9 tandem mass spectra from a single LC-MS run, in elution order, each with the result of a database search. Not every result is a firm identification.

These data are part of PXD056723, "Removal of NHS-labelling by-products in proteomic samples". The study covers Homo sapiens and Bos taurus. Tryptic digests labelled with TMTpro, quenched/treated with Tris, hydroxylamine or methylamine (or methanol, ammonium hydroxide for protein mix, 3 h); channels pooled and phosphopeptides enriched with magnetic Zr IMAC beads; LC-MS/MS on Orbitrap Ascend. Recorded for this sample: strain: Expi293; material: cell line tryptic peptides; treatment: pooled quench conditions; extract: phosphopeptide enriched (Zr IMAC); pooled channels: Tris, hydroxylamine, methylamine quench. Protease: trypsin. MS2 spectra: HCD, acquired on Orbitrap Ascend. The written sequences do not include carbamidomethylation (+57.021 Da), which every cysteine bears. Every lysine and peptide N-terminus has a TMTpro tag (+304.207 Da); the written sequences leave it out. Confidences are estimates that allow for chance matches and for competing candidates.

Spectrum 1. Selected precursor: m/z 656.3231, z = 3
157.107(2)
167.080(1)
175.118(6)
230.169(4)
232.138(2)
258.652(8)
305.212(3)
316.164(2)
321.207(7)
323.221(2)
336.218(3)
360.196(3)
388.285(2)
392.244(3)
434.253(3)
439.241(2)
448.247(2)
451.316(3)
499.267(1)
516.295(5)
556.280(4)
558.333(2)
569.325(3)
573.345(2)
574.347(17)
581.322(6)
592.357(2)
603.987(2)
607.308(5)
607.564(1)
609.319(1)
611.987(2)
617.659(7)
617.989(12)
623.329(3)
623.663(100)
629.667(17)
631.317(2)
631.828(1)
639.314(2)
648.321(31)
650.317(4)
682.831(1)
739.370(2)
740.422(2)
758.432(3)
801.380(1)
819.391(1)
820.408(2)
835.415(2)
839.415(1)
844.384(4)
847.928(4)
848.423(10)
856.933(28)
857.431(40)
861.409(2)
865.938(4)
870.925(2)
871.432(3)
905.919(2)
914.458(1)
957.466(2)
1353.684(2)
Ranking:
1. SLS[Phospho]PSHLTEDRQGR: weak, 60%
2. SLSPS[Phospho]HLTEDRQGR: very weak, 35%
Localization is not certain.
Measured neutral mass: 1965.947 Da
Peak assignments (first sequence): 623.663 p-H3PO4+++, 648.321 y11++, 574.347 b3-H3PO4, 258.652 y4++, 175.118 y1, 516.295 y4, 650.317 p-H2O+++, 844.384 y7-NH3, 556.280 y9++, 847.928 b13-H3PO4++, 360.196 y3, 305.212 intact tag, 392.244 b1, 758.432 b5-H3PO4, 739.370 y13-H3PO4++, 316.164 y5++, 861.409 y7, 448.247 b6-H3PO4++, 957.466 y8-NH3, 639.314 y11-H2O++, 631.317 y5, 157.107 y1-H2O, 1353.684 b10-H3PO4, 232.138 y2, 682.831 y12-H3PO4++, 499.267 y4-NH3

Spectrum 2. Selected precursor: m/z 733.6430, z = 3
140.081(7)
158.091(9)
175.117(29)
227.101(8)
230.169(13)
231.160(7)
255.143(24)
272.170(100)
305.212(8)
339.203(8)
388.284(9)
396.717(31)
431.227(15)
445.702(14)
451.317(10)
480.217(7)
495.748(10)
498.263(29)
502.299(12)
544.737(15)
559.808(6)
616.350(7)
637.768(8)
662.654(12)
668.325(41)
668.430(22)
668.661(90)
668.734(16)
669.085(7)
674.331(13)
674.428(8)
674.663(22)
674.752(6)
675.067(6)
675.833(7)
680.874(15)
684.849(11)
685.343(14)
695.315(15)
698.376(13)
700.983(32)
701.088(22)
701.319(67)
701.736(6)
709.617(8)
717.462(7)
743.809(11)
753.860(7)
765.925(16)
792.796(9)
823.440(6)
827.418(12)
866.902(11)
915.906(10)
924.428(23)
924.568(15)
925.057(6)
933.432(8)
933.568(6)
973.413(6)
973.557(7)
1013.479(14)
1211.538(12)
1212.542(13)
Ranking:
1. RFS[Phospho]DS[Phospho]EGEETVPEPR: very strong, 99%
Modified residues: phosphorylation on S3 and phosphorylation on S5
Share of listed intensity explained: 44%
Protein match: Battenin (CLN3, Q13286)
Measured neutral mass: 2197.907 Da
Peak assignments: 272.170 y2, 701.319 p-H3PO4+++ 13C, 700.983 p-H3PO4+++, 396.717 b4-H3PO4++, 498.263 y4, 175.117 y1, 255.143 y2-NH3, 544.737 b6-H3PO4++, 445.702 b4++, 1013.479 y9, 698.376 y6, 1212.542 y11-H3PO4 13C, 827.418 y7, 1211.538 y11-H3PO4, 158.091 y1-NH3, 792.796 b10-H2O++, 339.203 b3-H3PO4++, 637.768 b8-H3PO4++, 305.212 intact tag, 480.217 b5-H3PO4++, 231.160 b1++

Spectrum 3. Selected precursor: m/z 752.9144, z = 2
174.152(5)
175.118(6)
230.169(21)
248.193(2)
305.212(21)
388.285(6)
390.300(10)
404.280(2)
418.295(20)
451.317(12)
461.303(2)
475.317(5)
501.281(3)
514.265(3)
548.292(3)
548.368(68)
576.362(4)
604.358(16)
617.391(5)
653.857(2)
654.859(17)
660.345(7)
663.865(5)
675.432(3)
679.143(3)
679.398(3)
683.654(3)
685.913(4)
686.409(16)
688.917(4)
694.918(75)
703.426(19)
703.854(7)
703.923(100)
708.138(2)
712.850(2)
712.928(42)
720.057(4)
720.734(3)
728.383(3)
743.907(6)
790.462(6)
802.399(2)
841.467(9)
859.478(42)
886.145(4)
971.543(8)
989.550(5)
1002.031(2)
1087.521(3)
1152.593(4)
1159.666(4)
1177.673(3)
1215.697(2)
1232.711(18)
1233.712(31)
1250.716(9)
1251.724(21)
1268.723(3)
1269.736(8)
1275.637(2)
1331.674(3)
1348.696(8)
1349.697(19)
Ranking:
1. IGEVSS[Phospho]PK: very strong, 99%
Modified residues: phosphorylation on S6
Share of listed intensity explained: 46%
Protein match: Replication factor C subunit 1 (RFC1, P35251)
Measured neutral mass: 1503.814 Da
Peak assignments: 703.923 p-H3PO4++, 548.368 y2, 859.478 b6-H3PO4, 305.212 intact tag, 418.295 b1, 703.426 b4, 604.358 b3, 451.317 y1, 390.300 a1, 790.462 b5, 743.907 p-H2O++, 989.550 y7-H3PO4, 617.391 y3-H3PO4, 475.317 b2, 576.362 a3, 1087.521 y7, 675.432 a4, 802.399 y4

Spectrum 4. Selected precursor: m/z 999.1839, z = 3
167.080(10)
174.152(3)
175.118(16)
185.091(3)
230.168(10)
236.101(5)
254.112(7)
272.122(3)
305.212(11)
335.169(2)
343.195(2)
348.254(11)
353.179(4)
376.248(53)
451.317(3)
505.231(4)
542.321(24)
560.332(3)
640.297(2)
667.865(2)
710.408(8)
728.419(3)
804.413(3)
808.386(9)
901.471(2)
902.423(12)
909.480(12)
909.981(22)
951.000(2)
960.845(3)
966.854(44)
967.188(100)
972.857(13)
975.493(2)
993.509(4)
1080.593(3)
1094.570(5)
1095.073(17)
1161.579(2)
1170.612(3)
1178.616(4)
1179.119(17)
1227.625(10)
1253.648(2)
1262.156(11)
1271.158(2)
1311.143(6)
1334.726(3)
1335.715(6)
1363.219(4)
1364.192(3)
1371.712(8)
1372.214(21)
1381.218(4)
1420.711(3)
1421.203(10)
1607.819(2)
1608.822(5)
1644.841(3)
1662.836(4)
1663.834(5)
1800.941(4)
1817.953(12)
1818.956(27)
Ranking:
1. APS[Phospho]PAPSSVPLGSEKPSNVSQDR: strong, 90%
Modified residues: phosphorylation on S3
Share of listed intensity explained: 38%
Measured neutral mass: 2994.530 Da
Peak assignments: 376.248 b1, 542.321 b3-H3PO4, 909.981 y14++ 13C, 175.118 y1, 902.423 y8, 909.480 y14++, 1817.953 y14, 348.254 a1, 305.212 intact tag, 808.386 b5, 710.408 b5-H3PO4, 254.112 int PSS-H2O, 1094.570 y18++, 1178.616 y20++, 353.179 int PAPS, 505.231 y4, 1800.941 y14-NH3, 993.509 p-NH3+++, 1334.726 y9, 1080.593 b9-H3PO4, 272.122 int PSS, 804.413 y12++, 640.297 b3, 667.865 y9++, 1607.819 y12

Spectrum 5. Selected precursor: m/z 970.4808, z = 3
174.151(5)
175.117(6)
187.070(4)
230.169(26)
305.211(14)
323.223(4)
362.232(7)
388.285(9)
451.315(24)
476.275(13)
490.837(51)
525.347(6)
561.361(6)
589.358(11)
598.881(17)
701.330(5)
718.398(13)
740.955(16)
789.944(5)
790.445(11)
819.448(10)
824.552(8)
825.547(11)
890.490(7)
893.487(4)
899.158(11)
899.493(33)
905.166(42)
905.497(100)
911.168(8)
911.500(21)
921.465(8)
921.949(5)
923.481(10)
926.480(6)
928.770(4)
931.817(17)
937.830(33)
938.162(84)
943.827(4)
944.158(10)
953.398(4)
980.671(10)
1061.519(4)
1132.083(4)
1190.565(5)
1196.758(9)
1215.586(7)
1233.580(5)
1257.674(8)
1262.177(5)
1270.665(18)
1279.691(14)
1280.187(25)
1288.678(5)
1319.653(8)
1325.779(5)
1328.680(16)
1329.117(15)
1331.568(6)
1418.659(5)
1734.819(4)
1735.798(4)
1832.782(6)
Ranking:
1. GNIETTS[Phospho]EDGQVFS[Phospho]PKK: weak, 55%
2. GNIETT[Phospho]SEDGQVFS[Phospho]PKK: weak, 40%
Localization is not certain.
Protein match: Zinc finger CCCH domain-containing protein 13 (ZC3H13, Q5T200)
Measured neutral mass: 2908.421 Da
Peak assignments (first sequence): 938.162 p-H3PO4+++ 13C, 490.837 y3++, 937.830 p-H3PO4+++, 451.315 y1, 598.881 y5-H3PO4++, 740.955 y8-H3PO4++, 305.211 intact tag, 718.398 b4, 476.275 b2, 589.358 b3, 819.448 b5, 980.671 y3, 1196.758 y5-H3PO4, 362.232 b1, 561.361 a3, 525.347 y4-H3PO4++, 1331.568 b9, 789.944 y8++, 1418.659 b11-H3PO4, 1233.580 b9-H3PO4

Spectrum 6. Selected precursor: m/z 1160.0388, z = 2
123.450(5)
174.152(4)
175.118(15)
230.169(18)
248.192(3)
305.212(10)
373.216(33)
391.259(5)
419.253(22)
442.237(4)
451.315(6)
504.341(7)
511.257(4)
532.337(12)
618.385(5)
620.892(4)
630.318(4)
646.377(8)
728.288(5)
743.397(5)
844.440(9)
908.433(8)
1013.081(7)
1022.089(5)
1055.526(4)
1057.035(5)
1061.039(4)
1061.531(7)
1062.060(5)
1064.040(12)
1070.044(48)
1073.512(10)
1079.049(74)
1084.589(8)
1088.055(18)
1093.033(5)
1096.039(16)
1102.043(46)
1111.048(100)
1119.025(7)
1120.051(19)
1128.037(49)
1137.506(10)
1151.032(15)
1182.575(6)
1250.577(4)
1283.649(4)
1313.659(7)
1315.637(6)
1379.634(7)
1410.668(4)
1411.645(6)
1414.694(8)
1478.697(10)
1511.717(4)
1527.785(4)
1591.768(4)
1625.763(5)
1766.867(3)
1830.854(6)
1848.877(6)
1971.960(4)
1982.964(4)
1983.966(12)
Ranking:
1. NINM[Oxidation]DNDLEVLTSS[Phospho]PTR: strong, 95%
Modified residues: oxidation on M4 and phosphorylation on S14
Share of listed intensity explained: 52%
Protein match: Ubiquitin carboxyl-terminal hydrolase 16 (USP16, Q9Y5T5)
Measured neutral mass: 2318.063 Da
Peak assignments: 1111.048 p-H3PO4++, 1128.037 p-CH4SO++, 373.216 y3, 419.253 b1, 175.118 y1, 1151.032 p-H2O++, 532.337 b2, 1073.512 b7-CH4SO, 1478.697 b10, 305.212 intact tag, 1137.506 b7, 844.440 b5-CH4SO, 1414.694 b10-CH4SO, 1084.589 y10-H3PO4, 908.433 b5, 646.377 b3, 1379.634 b9, 504.341 a2, 1313.659 y12-H3PO4, 1411.645 y12, 1182.575 y10, 1315.637 b9-CH4SO, 1848.877 b14-H3PO4, 743.397 y7-H3PO4, 618.385 a3, 728.288 y6, 391.259 a1, 630.318 y6-H3PO4, 1250.577 b8, 1527.785 b11-CH4SO, 1591.768 b11, 442.237 y4-H3PO4

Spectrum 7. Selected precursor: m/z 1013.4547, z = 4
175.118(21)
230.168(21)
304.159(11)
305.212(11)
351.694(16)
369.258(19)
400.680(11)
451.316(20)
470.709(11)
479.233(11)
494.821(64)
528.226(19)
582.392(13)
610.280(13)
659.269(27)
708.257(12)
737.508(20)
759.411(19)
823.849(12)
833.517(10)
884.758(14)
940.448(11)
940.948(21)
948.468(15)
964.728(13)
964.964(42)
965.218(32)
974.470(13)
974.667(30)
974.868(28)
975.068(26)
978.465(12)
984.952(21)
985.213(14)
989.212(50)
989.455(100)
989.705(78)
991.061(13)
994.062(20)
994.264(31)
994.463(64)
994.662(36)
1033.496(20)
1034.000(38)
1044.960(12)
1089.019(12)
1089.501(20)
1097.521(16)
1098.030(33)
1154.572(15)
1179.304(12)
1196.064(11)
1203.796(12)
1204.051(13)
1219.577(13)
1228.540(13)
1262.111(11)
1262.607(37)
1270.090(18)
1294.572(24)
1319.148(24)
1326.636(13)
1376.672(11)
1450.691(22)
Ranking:
1. RGS[Phospho]DAS[Phospho]DFDISEIQSVCSDVETVPQTHRPTPR: strong, 90%
Modified residues: phosphorylation on S3 and phosphorylation on S6
Share of listed intensity explained: 22%
Protein match: Dystonin (DST, Q03001)
Measured neutral mass: 4049.790 Da
Peak assignments: 1034.000 y18++ 13C, 1098.030 y19++ 13C, 659.269 b9-H3PO4++, 940.948 y16++ 13C, 175.118 y1, 1033.496 y18++, 759.411 y13++, 528.226 b7-H3PO4++, 351.694 b4-H3PO4++, 1097.521 y19++, 1089.019 y19-NH3++, 823.849 b12-H3PO4++, 708.257 b9++, 1262.111 y22++, 305.212 intact tag, 470.709 b6-H3PO4++, 940.448 y16++, 400.680 b4++

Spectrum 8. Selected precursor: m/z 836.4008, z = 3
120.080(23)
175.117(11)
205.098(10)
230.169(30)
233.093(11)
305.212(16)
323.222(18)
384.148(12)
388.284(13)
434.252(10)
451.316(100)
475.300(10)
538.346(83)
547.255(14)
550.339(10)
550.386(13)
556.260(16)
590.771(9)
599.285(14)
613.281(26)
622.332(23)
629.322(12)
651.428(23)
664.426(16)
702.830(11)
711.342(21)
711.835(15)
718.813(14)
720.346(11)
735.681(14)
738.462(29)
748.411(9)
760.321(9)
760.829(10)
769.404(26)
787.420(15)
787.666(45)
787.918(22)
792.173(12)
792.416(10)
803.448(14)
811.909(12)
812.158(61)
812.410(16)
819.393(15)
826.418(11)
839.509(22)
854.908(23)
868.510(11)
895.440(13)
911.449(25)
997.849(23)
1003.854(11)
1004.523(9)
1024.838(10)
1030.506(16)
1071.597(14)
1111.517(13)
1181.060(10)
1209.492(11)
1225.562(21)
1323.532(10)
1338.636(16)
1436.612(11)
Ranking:
1. ETSFGS[Phospho]SENITMTSLSK: weak, 55%
2. ETSFGSS[Phospho]ENITMTSLSK: weak, 40%
Localization is not certain.
Protein match: Synergin gamma (SYNRG, Q9UMZ2)
Measured neutral mass: 2506.181 Da
Peak assignments (first sequence): 451.316 y1, 538.346 y2, 738.462 y4, 769.404 b4, 622.332 b3, 120.080 imm. F, 651.428 y3, 839.509 y5, 1225.562 b9-H3PO4, 1338.636 b10-H3PO4, 305.212 intact tag, 1071.597 y7, 1111.517 b8-H3PO4, 895.440 b6-H3PO4, 826.418 b5, 1209.492 b8, 1436.612 b10, 434.252 b1, 792.416 y12-H3PO4++, 1323.532 b9

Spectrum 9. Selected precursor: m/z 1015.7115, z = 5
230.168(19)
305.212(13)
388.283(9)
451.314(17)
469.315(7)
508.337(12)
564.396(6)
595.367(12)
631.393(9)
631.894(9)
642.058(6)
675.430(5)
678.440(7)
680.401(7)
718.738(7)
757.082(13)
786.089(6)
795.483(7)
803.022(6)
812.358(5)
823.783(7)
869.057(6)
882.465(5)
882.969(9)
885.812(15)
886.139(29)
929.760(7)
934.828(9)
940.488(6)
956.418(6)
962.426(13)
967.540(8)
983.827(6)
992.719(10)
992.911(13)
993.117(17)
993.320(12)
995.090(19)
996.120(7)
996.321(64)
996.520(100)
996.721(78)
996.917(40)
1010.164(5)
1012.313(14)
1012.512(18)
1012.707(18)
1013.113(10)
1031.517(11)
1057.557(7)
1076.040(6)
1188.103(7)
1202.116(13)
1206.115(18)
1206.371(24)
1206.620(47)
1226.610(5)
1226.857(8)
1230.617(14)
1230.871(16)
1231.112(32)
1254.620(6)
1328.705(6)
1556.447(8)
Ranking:
1. TVKPVENKDDDDSIADFLNS[Phospho]DEEEDRVSLQNLK: moderate, 70%
2. TVKPVENKDDDDS[Phospho]IADFLNSDEEEDRVSLQNLK: very weak, 20%
3. TVKPVENKDDDDSIADFLNSDEEEDRVS[Phospho]LQNLK: very weak, 5%
Localization is not certain.
Protein match: Zinc finger HIT domain-containing protein 3 (ZNHIT3, Q15649)
Measured neutral mass: 5073.521 Da
Peak assignments (first sequence): 886.139 b16+++ 13C, 1012.512 p-NH3^5 13C, 1012.707 p-NH3^5 13C2, 451.314 y1, 885.812 b16+++, 1012.313 p-NH3^5, 305.212 intact tag, 757.082 b12+++, 1031.517 y15-H3PO4++, 882.969 y12++ 13C, 631.894 b6++, 934.828 b17+++, 631.393 y8++, 680.401 b10+++, 996.120 p-H3PO4^5, 718.738 b11+++, 678.440 y3, 823.783 b14+++, 469.315 b3++, 564.396 y2, 786.089 b13+++, 642.058 b9+++, 1254.620 y19-H3PO4++, 882.465 y12++